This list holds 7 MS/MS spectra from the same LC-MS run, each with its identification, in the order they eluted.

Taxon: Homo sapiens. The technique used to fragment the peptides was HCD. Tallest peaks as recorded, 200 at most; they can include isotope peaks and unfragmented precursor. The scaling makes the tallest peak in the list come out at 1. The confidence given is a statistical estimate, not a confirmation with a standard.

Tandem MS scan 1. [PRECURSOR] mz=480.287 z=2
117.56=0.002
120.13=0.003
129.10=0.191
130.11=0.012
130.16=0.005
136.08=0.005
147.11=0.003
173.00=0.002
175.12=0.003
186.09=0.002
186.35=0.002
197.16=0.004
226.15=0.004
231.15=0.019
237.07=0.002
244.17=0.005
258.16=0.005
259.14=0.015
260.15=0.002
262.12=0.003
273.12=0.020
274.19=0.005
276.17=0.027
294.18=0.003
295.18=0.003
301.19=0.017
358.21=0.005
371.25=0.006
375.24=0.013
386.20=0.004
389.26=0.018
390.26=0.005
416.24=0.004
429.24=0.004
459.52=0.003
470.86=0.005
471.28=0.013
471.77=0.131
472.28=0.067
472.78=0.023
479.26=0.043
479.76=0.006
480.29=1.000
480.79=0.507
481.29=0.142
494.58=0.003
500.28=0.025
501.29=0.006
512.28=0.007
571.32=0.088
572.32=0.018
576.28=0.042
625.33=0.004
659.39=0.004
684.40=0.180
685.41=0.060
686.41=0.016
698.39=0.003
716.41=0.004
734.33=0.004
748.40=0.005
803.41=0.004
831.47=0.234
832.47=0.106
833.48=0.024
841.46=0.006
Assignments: 147.11 is y_1; 244.17 is y_2; 301.19 is y_3; 429.24 is y_4; 500.28 is y_5; 571.32 is y_6; 684.40 is y_7; 831.47 is y_8; 416.24 is y_8(2+); 276.17 is b_2; 389.26 is b_3; 659.39 is b_6; 716.41 is b_7; 129.10 is y_1-18; 258.16 is b_2-18; 259.14 is b_2-17; 371.25 is b_3-18; 471.28 is prec-18(2+); 471.77 is prec-17(2+); 480.29 is prec(2+); 186.09 is int. QG; 130.11 is y_1-18 iso1; 260.15 is b_2-17 iso1; 390.26 is b_3 iso1; 472.28 is prec-17(2+) iso1; 472.78 is prec-17(2+) iso2; 480.79 is prec(2+) iso1; 481.29 is prec(2+) iso2; 501.29 is y_5 iso1; 572.32 is y_6 iso1; 685.41 is y_7 iso1; 686.41 is y_7 iso2; 832.47 is y_8 iso1; 833.48 is y_8 iso2
Peptide matches:
- KFIAAQGPK | 99%

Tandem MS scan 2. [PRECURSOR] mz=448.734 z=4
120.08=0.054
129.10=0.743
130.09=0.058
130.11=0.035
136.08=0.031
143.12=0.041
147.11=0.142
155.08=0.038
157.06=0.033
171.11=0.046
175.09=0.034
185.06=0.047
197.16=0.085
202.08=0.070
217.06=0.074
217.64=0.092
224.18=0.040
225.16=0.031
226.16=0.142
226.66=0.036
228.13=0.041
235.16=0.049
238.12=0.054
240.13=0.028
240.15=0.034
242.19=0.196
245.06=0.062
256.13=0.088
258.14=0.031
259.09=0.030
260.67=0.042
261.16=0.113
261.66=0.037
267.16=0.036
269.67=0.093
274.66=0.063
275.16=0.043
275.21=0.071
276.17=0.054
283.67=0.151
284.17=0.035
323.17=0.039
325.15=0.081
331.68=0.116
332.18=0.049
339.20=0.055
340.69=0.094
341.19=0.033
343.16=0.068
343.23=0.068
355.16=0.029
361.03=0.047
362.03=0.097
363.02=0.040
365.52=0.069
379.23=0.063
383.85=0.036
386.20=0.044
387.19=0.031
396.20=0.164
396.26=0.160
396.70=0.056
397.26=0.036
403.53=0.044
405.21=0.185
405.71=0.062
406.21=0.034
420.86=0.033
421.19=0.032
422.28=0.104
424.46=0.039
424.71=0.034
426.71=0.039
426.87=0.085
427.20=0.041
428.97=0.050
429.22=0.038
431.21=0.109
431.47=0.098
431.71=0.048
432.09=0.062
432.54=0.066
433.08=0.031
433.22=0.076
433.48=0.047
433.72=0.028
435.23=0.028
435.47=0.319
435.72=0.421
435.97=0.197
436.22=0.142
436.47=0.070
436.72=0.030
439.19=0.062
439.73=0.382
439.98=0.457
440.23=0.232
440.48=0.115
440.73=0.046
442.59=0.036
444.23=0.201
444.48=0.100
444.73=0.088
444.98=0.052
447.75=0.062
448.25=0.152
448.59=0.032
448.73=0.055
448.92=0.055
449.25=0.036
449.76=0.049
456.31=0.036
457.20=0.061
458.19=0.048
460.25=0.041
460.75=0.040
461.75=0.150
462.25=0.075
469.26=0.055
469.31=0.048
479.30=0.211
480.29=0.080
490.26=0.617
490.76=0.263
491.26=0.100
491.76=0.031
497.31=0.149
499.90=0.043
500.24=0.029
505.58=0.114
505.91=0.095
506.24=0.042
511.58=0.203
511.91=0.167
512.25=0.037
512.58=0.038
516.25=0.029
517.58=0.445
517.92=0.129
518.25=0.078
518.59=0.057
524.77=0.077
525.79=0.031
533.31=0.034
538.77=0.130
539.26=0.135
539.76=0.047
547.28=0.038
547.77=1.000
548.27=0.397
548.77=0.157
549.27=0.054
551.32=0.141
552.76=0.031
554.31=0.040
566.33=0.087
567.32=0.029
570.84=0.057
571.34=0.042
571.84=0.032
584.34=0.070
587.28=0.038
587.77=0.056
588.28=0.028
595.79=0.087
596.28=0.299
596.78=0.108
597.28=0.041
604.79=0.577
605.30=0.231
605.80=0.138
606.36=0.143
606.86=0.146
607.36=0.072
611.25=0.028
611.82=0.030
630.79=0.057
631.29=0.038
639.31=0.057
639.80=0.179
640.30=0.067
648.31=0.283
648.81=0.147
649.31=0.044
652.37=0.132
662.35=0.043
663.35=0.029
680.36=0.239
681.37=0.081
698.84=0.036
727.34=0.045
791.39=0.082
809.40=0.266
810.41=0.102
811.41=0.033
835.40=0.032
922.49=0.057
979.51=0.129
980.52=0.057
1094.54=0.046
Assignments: 147.11 is y_1; 275.21 is y_2; 422.28 is y_3; 551.32 is y_4; 680.36 is y_5; 340.69 is y_5(2+); 809.40 is y_6; 405.21 is y_6(2+); 922.49 is y_7; 461.75 is y_7(2+); 979.51 is y_8; 490.26 is y_8(2+); 1094.54 is y_9; 547.77 is y_9(2+); 365.52 is y_9(3+); 604.79 is y_10(2+); 403.53 is y_10(3+); 648.31 is y_11(2+); 698.84 is y_12(2+); 727.34 is y_13(2+); 517.58 is y_14(3+); 242.19 is b_2; 396.26 is b_4; 497.31 is b_5; 584.34 is b_6; 435.72 is b_9(2+); 129.10 is y_1-18; 130.09 is y_1-17; 533.31 is y_4-18; 267.16 is y_4-18(2+); 662.35 is y_5-18; 331.68 is y_5-18(2+); 791.39 is y_6-18; 396.20 is y_6-18(2+); 538.77 is y_9-18(2+); 539.26 is y_9-17(2+); 595.79 is y_10-18(2+); 596.28 is y_10-17(2+); 639.31 is y_11-18(2+); 639.80 is y_11-17(2+); 224.18 is b_2-18; 225.16 is b_2-17; 379.23 is b_4-17; 479.30 is b_5-18; 240.15 is b_5-18(2+); 566.33 is b_6-18; 567.32 is b_6-17; 283.67 is b_6-18(2+); 426.71 is b_9-18(2+); 469.31 is a_5; 444.23 is prec-18(4+); 444.48 is prec-17(4+); 448.73 is prec(4+); 143.12 is int. GL-28; 155.08 is int. PG; 171.11 is int. GL; 202.08 is int. SN; 238.12 is int. PGT-18; 256.13 is int. PGT; 259.09 is int. EE; 276.17 is int. FK; 343.16 is int. PGTS; 457.20 is int. PGTSN; 120.08 is immonium F; 130.11 is y_1-18 iso1; 284.17 is b_6-18(2+) iso1; 332.18 is y_5-18(2+) iso1; 341.19 is y_5(2+) iso1; 396.70 is y_6-18(2+) iso1; 397.26 is b_4 iso1; 405.71 is y_6(2+) iso1; 406.21 is y_6(2+) iso2; 436.22 is b_9(2+) iso1; 436.72 is b_9(2+) iso2; 444.73 is prec-17(4+) iso1; 444.98 is prec-17(4+) iso2; 462.25 is y_7(2+) iso1; 490.76 is y_8(2+) iso1; 491.26 is y_8(2+) iso2; 491.76 is y_8(2+) iso3; 517.92 is y_14(3+) iso1; 518.25 is y_14(3+) iso2; 518.59 is y_14(3+) iso3; 539.76 is y_9-17(2+) iso1; 548.27 is y_9(2+) iso1; 548.77 is y_9(2+) iso2; 596.78 is y_10-17(2+) iso1; 597.28 is y_10-17(2+) iso2; 605.30 is y_10(2+) iso1; 605.80 is y_10(2+) iso2; 640.30 is y_11-17(2+) iso1; 648.81 is y_11(2+) iso1; 649.31 is y_11(2+) iso2; 681.37 is y_5 iso1; 810.41 is y_6 iso1; 811.41 is y_6 iso2; 980.52 is y_8 iso1
Peptide matches:
- KIPGTSNN[Deamidated]GLEEEFKK | 99%

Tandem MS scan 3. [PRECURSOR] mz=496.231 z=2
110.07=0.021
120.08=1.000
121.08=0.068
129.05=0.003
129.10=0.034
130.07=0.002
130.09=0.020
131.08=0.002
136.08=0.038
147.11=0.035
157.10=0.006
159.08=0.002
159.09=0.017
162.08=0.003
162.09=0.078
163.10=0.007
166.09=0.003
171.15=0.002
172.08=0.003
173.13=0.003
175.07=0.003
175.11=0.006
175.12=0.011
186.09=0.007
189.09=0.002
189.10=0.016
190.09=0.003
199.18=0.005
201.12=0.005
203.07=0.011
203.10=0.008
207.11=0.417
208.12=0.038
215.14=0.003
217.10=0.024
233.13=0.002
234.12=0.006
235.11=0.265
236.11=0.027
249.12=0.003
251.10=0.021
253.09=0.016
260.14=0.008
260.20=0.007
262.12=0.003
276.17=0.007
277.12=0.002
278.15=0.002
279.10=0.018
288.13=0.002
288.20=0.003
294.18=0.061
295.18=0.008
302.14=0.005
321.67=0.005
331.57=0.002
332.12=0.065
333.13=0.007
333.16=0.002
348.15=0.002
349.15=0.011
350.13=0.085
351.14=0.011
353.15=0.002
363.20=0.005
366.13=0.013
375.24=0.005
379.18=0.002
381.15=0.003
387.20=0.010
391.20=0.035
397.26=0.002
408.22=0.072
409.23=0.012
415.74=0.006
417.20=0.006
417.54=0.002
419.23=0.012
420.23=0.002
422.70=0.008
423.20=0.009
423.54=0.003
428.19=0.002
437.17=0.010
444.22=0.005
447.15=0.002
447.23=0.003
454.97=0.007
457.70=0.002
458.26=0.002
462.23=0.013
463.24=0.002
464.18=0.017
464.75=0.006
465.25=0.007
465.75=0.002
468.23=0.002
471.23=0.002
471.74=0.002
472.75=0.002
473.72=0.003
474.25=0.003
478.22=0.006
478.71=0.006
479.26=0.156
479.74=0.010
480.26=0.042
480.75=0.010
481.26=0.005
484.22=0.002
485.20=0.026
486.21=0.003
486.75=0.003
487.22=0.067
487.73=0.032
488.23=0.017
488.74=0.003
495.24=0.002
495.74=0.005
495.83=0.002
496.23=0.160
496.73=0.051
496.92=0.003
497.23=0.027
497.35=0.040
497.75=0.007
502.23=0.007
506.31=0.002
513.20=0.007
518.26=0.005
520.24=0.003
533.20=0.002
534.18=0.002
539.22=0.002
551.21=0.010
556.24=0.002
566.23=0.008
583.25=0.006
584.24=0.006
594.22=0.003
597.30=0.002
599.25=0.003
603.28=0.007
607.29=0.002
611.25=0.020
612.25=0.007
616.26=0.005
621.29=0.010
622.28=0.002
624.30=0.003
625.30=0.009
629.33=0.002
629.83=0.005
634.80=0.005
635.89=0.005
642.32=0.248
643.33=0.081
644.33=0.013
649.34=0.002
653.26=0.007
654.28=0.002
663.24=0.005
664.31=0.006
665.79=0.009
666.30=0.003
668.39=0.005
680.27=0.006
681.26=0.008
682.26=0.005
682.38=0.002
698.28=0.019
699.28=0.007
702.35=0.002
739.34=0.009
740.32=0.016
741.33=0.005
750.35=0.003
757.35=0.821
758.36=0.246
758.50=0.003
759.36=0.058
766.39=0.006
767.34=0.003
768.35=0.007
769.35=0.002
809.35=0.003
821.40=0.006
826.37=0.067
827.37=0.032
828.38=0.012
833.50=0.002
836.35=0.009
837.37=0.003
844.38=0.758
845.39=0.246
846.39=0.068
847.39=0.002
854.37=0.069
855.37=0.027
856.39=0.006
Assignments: 147.11 is y_1; 294.18 is y_2; 408.22 is y_3; 479.26 is y_4; 642.32 is y_5; 321.67 is y_5(2+); 757.35 is y_6; 379.18 is y_6(2+); 844.38 is y_7; 422.70 is y_7(2+); 235.11 is b_2; 350.13 is b_3; 513.20 is b_4; 584.24 is b_5; 698.28 is b_6; 129.10 is y_1-18; 130.09 is y_1-17; 276.17 is y_2-18; 391.20 is y_3-17; 462.23 is y_4-17; 625.30 is y_5-17; 739.34 is y_6-18; 740.32 is y_6-17; 826.37 is y_7-18; 217.10 is b_2-18; 332.12 is b_3-18; 566.23 is b_5-18; 680.27 is b_6-18; 681.26 is b_6-17; 207.11 is a_2; 485.20 is a_4; 556.24 is a_5; 487.22 is prec-18(2+); 496.23 is prec(2+); 175.07 is int. SD-28; 186.09 is int. AN; 203.07 is int. SD; 234.12 is int. NF-28; 251.10 is int. DY-28; 262.12 is int. NF; 279.10 is int. DY; 349.15 is int. YAN; 366.13 is int. SDY; 437.17 is int. SDYA; 464.18 is int. DYAN; 120.08 is immonium F; 136.08 is immonium Y; 121.08 is immonium F iso1; 208.12 is a_2 iso1; 236.11 is b_2 iso1; 295.18 is y_2 iso1; 333.13 is b_3-18 iso1; 351.14 is b_3 iso1; 409.23 is y_3 iso1; 463.24 is y_4-17 iso1; 486.21 is a_4 iso1; 487.73 is prec-18(2+) iso1; 488.23 is prec-18(2+) iso2; 496.73 is prec(2+) iso1; 497.23 is prec(2+) iso2; 643.33 is y_5 iso1; 644.33 is y_5 iso2; 682.26 is b_6-17 iso1; 699.28 is b_6 iso1; 741.33 is y_6-17 iso1; 758.36 is y_6 iso1; 759.36 is y_6 iso2; 845.39 is y_7 iso1; 846.39 is y_7 iso2; 847.39 is y_7 iso3
Peptide matches:
- FSDYANFK | 99%

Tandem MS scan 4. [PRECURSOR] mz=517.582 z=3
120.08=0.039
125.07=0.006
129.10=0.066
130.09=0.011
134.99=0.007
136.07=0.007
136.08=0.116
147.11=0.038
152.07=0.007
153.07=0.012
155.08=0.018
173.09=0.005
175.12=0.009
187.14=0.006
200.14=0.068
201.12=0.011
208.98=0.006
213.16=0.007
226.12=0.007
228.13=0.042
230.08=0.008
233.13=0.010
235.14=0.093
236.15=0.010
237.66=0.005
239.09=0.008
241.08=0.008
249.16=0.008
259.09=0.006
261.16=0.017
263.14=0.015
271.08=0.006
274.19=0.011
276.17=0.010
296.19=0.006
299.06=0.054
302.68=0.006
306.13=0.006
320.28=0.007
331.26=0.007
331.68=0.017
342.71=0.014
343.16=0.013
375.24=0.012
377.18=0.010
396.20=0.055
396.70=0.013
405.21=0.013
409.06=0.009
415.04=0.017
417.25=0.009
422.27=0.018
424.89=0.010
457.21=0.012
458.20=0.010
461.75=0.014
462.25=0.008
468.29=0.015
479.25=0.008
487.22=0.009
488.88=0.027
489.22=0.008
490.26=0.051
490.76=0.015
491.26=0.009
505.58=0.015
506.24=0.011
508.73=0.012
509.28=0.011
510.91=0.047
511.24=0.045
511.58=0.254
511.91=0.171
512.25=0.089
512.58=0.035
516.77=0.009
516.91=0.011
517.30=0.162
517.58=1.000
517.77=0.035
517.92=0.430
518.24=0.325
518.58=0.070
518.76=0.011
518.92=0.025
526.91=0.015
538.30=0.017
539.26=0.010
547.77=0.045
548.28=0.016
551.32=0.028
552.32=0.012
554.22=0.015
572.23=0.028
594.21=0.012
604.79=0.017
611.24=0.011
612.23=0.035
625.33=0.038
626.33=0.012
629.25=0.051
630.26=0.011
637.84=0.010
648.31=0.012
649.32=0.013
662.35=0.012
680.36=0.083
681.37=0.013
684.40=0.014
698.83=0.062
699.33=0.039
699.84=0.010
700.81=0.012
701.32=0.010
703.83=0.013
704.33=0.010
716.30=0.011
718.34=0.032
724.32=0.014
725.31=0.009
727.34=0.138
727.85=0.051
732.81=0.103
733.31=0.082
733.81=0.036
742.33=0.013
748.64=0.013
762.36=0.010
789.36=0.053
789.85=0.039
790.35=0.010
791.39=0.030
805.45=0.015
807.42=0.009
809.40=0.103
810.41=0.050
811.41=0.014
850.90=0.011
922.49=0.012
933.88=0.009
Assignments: 147.11 is y_1; 422.27 is y_3; 551.32 is y_4; 680.36 is y_5; 809.40 is y_6; 405.21 is y_6(2+); 922.49 is y_7; 461.75 is y_7(2+); 490.26 is y_8(2+); 547.77 is y_9(2+); 604.79 is y_10(2+); 648.31 is y_11(2+); 698.83 is y_12(2+); 727.34 is y_13(2+); 155.08 is b_2; 343.16 is b_4; 457.21 is b_5; 572.23 is b_6; 629.25 is b_7; 742.33 is b_8; 129.10 is y_1-18; 130.09 is y_1-17; 662.35 is y_5-18; 331.68 is y_5-18(2+); 791.39 is y_6-18; 396.20 is y_6-18(2+); 539.26 is y_9-17(2+); 718.34 is y_13-18(2+); 554.22 is b_6-18; 611.24 is b_7-18; 612.23 is b_7-17; 724.32 is b_8-18; 725.31 is b_8-17; 228.13 is a_3; 511.58 is prec-18(3+); 517.58 is prec(3+); 230.08 is int. NN[Deamidated]; 241.08 is int. EE-18; 259.09 is int. EE; 276.17 is int. FK; 120.08 is immonium F; 396.70 is y_6-18(2+) iso1; 462.25 is y_7(2+) iso1; 490.76 is y_8(2+) iso1; 491.26 is y_8(2+) iso2; 511.91 is prec-18(3+) iso1; 512.25 is prec-18(3+) iso2; 512.58 is prec-18(3+) iso3; 517.92 is prec(3+) iso1; 548.28 is y_9(2+) iso1; 552.32 is y_4 iso1; 630.26 is b_7 iso1; 681.37 is y_5 iso1; 699.33 is y_12(2+) iso1; 810.41 is y_6 iso1; 811.41 is y_6 iso2
Peptide matches:
- PGTSNN[Deamidated]GLEEEFKK | 98%

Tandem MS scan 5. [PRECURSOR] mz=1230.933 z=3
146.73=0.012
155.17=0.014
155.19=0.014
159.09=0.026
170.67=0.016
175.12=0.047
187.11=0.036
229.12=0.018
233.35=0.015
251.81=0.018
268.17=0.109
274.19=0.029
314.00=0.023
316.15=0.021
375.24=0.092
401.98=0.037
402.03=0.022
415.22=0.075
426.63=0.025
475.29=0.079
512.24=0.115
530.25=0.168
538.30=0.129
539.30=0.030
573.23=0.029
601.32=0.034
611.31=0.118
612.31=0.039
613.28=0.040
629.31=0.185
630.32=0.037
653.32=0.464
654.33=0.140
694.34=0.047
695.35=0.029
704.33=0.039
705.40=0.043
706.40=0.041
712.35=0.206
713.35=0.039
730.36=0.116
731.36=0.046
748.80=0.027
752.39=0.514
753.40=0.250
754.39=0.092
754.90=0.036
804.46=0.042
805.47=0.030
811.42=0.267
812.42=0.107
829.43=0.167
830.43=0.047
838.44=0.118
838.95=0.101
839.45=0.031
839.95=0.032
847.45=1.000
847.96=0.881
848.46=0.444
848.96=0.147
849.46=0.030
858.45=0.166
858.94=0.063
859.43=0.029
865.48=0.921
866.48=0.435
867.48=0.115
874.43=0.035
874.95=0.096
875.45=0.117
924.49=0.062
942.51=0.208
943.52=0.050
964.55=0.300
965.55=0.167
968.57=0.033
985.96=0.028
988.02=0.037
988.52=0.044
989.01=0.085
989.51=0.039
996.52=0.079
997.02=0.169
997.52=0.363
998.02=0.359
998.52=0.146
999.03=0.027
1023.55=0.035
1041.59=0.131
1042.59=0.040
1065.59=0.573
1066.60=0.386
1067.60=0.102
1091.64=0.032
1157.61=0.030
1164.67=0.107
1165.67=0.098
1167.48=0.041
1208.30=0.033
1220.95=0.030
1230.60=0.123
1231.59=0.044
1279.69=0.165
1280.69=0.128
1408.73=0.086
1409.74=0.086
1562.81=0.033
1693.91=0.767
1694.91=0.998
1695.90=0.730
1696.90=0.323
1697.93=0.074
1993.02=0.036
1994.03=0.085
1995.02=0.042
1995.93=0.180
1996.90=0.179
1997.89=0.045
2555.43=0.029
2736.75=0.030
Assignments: 175.12 is y_1; 274.19 is y_2; 375.24 is y_3; 538.30 is y_4; 653.32 is y_5; 752.39 is y_6; 865.48 is y_7; 964.55 is y_8; 1065.59 is y_9; 1164.67 is y_10; 1279.69 is y_11; 1408.73 is y_12; 1693.91 is y_15; 847.45 is y_15(2+); 1996.90 is b_16; 838.44 is y_15-18(2+); 1230.60 is prec(3+); 187.11 is int. VS; 229.12 is int. VE; 316.15 is int. SVE; 415.22 is int. VSVE; 159.09 is immonium W; 539.30 is y_4 iso1; 654.33 is y_5 iso1; 753.40 is y_6 iso1; 838.95 is y_15-18(2+) iso1; 839.45 is y_15-18(2+) iso2; 847.96 is y_15(2+) iso1; 848.46 is y_15(2+) iso2; 848.96 is y_15(2+) iso3; 866.48 is y_7 iso1; 867.48 is y_7 iso2; 965.55 is y_8 iso1; 1066.60 is y_9 iso1; 1067.60 is y_9 iso2; 1165.67 is y_10 iso1; 1280.69 is y_11 iso1; 1409.74 is y_12 iso1; 1694.91 is y_15 iso1; 1695.90 is y_15 iso2; 1696.90 is y_15 iso3; 1997.89 is b_16 iso1
Peptide matches:
- AQYWPDQGC[Carbamidomethyl]WTYGNIRVSVEDVTVLVDYTVR isolated at M+1 | 90%

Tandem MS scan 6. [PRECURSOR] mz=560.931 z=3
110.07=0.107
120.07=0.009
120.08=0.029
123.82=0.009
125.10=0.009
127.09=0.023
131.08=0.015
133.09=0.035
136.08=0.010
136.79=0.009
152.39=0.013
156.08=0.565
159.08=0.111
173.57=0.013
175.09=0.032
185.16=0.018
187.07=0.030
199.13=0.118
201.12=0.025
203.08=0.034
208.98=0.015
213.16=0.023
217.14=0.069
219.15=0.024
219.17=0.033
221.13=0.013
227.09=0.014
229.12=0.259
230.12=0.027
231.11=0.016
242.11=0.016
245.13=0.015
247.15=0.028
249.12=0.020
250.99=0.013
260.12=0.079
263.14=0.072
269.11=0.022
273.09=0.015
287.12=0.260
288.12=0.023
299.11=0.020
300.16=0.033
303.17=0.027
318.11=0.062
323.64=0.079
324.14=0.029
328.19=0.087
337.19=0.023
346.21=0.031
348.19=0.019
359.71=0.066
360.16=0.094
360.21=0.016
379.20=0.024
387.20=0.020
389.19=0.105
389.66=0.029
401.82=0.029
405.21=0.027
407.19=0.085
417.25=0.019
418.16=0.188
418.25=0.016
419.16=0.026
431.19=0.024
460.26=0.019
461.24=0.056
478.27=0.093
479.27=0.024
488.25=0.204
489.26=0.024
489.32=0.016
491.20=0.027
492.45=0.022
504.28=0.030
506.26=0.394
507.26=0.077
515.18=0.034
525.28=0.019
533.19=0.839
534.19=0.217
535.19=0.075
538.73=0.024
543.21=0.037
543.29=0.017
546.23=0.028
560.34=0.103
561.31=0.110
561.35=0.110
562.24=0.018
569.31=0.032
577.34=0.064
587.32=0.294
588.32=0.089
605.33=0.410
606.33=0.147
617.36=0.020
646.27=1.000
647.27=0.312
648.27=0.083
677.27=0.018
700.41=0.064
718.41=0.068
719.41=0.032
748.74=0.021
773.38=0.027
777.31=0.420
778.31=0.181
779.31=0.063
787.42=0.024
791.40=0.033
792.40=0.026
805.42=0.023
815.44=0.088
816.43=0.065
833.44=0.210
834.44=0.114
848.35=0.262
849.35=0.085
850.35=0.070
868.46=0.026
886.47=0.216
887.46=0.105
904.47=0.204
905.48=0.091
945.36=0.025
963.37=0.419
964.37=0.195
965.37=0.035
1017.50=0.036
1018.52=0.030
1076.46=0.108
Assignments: 156.08 is y_1; 287.12 is y_2; 418.16 is y_3; 533.19 is y_4; 646.27 is y_5; 323.64 is y_5(2+); 777.31 is y_6; 848.35 is y_7; 963.37 is y_8; 1076.46 is y_9; 538.73 is y_9(2+); 159.08 is b_2; 260.12 is b_3; 407.19 is b_4; 506.26 is b_5; 605.33 is b_6; 718.41 is b_7; 833.44 is b_8; 904.47 is b_9; 269.11 is y_2-18; 515.18 is y_4-18; 945.36 is y_8-18; 242.11 is b_3-18; 488.25 is b_5-18; 587.32 is b_6-18; 700.41 is b_7-18; 815.44 is b_8-18; 886.47 is b_9-18; 1017.50 is b_10-18; 131.08 is a_2; 379.20 is a_4; 478.27 is a_5; 577.34 is a_6; 175.09 is int. AM-28; 185.16 is int. VI-28; 187.07 is int. DA; 201.12 is int. ID-28; 203.08 is int. AM; 213.16 is int. VI; 217.14 is int. ML-28; 219.15 is int. FV-28; 221.13 is int. TF-28; 229.12 is int. ID; 231.11 is int. TF-18; 245.13 is int. ML; 247.15 is int. FV; 249.12 is int. TF; 300.16 is int. IDA; 318.11 is int. DAM; 328.19 is int. VID; 346.21 is int. FVV; 348.19 is int. TFV; 360.16 is int. MLD; 405.21 is int. GTFV; 431.19 is int. IDAM; 491.20 is int. MLDM; 110.07 is immonium H; 120.08 is immonium F; 230.12 is int. ID iso1; 288.12 is y_2 iso1; 324.14 is y_5(2+) iso1; 419.16 is y_3 iso1; 479.27 is a_5 iso1; 489.26 is b_5-18 iso1; 507.26 is b_5 iso1; 534.19 is y_4 iso1; 535.19 is y_4 iso2; 588.32 is b_6-18 iso1; 606.33 is b_6 iso1; 647.27 is y_5 iso1; 719.41 is b_7 iso1; 778.31 is y_6 iso1; 779.31 is y_6 iso2; 816.43 is b_8-18 iso1; 834.44 is b_8 iso1; 849.35 is y_7 iso1; 850.35 is y_7 iso2; 905.48 is b_9 iso1; 964.37 is y_8 iso1; 965.37 is y_8 iso2
Peptide matches:
- TGTFVVIDAMLDMMH | 99%

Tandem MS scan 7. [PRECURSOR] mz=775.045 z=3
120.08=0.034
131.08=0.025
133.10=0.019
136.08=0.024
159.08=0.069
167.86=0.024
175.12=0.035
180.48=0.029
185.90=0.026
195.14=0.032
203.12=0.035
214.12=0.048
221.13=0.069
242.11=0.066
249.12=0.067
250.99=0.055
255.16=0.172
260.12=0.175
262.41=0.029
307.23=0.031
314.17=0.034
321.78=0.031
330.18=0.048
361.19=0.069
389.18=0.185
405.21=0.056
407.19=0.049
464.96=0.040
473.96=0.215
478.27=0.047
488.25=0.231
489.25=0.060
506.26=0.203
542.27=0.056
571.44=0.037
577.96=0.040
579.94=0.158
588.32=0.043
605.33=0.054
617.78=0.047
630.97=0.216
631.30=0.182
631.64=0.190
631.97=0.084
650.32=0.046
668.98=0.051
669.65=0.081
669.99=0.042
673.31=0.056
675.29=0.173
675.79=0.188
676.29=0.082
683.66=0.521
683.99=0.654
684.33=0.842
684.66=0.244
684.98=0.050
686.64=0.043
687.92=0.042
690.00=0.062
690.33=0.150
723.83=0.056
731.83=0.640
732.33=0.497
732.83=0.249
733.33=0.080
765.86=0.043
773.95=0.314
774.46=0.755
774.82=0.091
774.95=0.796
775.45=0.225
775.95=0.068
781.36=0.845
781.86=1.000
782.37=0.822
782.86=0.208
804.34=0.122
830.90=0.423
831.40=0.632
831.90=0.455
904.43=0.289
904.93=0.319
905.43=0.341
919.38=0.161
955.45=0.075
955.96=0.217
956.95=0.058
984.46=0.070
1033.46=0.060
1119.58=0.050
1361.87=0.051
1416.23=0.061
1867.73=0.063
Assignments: 175.12 is y_1; 405.21 is y_3; 542.27 is y_4; 673.31 is y_5; 804.34 is y_6; 919.38 is y_7; 617.78 is y_10(2+); 675.29 is y_11(2+); 731.83 is y_12(2+); 781.36 is y_13(2+); 830.90 is y_14(2+); 904.43 is y_15(2+); 242.11 is int. TGT-18; 260.12 is int. TGT; 407.19 is int. TGTF; 120.08 is immonium F; 675.79 is y_11(2+) iso1; 676.29 is y_11(2+) iso2; 732.33 is y_12(2+) iso1; 732.83 is y_12(2+) iso2; 733.33 is y_12(2+) iso3; 781.86 is y_13(2+) iso1; 782.37 is y_13(2+) iso2; 782.86 is y_13(2+) iso3; 831.40 is y_14(2+) iso1; 831.90 is y_14(2+) iso2; 904.93 is y_15(2+) iso1; 905.43 is y_15(2+) iso2
Peptide matches:
- [Carbamyl]-GRTGTFVVIDAMLDMMHTER | 90%